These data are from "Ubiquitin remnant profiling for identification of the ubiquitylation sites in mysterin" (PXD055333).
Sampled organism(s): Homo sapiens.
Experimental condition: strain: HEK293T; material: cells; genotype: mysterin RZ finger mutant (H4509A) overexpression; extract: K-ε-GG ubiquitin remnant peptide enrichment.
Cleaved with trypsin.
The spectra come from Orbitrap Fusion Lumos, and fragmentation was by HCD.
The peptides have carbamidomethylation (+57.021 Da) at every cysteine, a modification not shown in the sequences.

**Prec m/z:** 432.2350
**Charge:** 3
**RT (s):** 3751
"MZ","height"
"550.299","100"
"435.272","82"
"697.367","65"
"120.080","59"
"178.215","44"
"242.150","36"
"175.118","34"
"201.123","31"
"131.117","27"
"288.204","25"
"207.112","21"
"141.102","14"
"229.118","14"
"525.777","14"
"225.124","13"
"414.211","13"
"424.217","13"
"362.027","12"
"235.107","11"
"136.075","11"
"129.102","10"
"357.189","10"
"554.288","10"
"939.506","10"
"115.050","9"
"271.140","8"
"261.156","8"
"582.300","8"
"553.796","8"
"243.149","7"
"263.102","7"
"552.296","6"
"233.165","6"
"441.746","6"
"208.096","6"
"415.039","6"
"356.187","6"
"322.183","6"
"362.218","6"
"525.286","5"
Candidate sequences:
1) LQNK(gg)FDFLR, confident
Calculated monoisotopic mass: 1293.6830 Da
Mass error: +0.2 ppm
Share of listed intensity explained: 59%
Bonds covered: 7 of 8
Precursor neutral mass: 1293.683 Da
Residues whose order the peaks leave open: L1-Q2
What each peak is:
y4	550.299
y3	435.272
y5	697.367
immonium F	120.080
b2	242.150
y1	175.118
y2	288.204
b2-NH3	225.124
internal FD-CO	235.107
internal NK(gg)	357.189
y6	939.506
y8-H2O++	582.300
internal FD	263.102